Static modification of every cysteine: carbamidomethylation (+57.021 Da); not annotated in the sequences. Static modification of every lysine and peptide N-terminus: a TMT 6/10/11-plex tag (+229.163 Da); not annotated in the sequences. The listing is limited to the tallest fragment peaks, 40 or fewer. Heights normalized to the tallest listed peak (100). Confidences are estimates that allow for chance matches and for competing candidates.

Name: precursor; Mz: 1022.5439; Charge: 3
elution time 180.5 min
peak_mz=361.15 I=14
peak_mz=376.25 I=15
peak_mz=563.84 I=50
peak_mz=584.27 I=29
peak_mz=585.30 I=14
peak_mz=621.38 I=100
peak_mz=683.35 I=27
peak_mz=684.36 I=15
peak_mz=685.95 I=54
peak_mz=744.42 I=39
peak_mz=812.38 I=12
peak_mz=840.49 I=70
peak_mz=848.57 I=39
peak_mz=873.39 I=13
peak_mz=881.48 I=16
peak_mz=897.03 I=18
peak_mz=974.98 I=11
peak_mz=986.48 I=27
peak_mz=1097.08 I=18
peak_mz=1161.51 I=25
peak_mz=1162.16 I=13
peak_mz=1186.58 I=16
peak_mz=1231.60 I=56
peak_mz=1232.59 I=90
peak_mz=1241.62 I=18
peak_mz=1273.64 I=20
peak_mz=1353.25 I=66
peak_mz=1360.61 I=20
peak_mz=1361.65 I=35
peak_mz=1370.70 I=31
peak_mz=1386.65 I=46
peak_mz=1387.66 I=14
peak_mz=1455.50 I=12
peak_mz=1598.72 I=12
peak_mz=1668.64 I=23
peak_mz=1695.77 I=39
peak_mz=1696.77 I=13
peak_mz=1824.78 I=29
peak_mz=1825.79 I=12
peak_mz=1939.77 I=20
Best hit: MPVKPDDEPPDLSSIIEPITEER
P(correct): 99%
Modifications: only the fixed ones
Molecular formula: C129[13C]8H223N29[15N]2O45S
Precursor mass error: +1.8 ppm
Bond coverage: 11 of 22
Measured neutral mass: 3064.610 Da
Assigned peaks:
361.15 → b_1
563.84 → b_6^2+
621.38 → b_7^2+
685.95 → b_8^2+
744.42 → y_6
840.49 → b_11^2+
848.57 → y_15^2+
873.39 → y_7
897.03 → b_12^2+
974.98 → b_14-H2O^2+
986.48 → y_8
1097.08 → b_16^2+
1161.51 → b_17^2+
1186.58 → y_10
1241.62 → b_7
1273.64 → y_11
1353.25 → y_22^2+
1370.70 → b_8
1386.65 → y_12
1387.66 → y_12 13C
1598.72 → y_14
1695.77 → y_15
1696.77 → y_15 13C
1824.78 → y_16
1825.79 → y_16 13C
1939.77 → y_17

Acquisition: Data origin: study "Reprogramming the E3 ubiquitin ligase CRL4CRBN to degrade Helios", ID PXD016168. Taxon: Homo sapiens. Sample conditions: run type: fraction series; strain: Jurkat; material: cells; health: T-cell acute lymphoblastic leukemia cell line; time: 4 hours; tmt channels: vehicle (DMSO) x3, ALV1 1 µM, ALV2 1 µM; fraction: 4. The sample was digested using trypsin. Instrument used: Orbitrap Fusion Lumos. Fragmentation used: CID. Expect fragment mass errors of up to 0.5 m/z.